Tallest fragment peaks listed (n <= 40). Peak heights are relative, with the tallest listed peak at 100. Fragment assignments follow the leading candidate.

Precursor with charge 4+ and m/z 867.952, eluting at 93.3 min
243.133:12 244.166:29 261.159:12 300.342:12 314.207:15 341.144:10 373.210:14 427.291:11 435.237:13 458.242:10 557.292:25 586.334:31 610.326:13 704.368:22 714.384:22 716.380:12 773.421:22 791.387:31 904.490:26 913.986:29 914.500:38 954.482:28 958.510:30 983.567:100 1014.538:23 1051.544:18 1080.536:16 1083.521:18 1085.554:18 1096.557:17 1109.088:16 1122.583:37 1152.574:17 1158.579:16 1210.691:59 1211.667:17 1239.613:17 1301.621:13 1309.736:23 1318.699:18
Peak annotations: y3 +PEK 373.210, y5 +PS 557.292, y6 +F 704.368, y7 +S 791.387, y8 +L 904.490, y10 +TF 1152.574, y11 +S 1239.613, b9 954.482, b10 +P 1051.544, b11 +A 1122.583, b12++ +P 610.326, b13 +V 1318.699
Likeliest peptide: KILDPNSGEPAPVLSSPTPTDLSTFLSFPSPEK
Match confidence: highly likely
Mods: none
Elemental formula: C157H246N36O52
Cleavages seen: 12 of 32
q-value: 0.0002
Protein match: Ran GTPase-activating protein 1 (Rangap1, P46061)
Location: 415-447
Species: Mus musculus
Observed mass: 3467.779 Da

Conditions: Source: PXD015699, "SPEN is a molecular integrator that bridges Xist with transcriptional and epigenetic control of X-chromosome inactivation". This one is from Mus musculus. The sample: material: nuclear extract; extract: GFP-trap immunoprecipitate. The proteins had been digested by trypsin. Peptides were fragmented with HCD and the spectra were recorded on Q Exactive HF-X.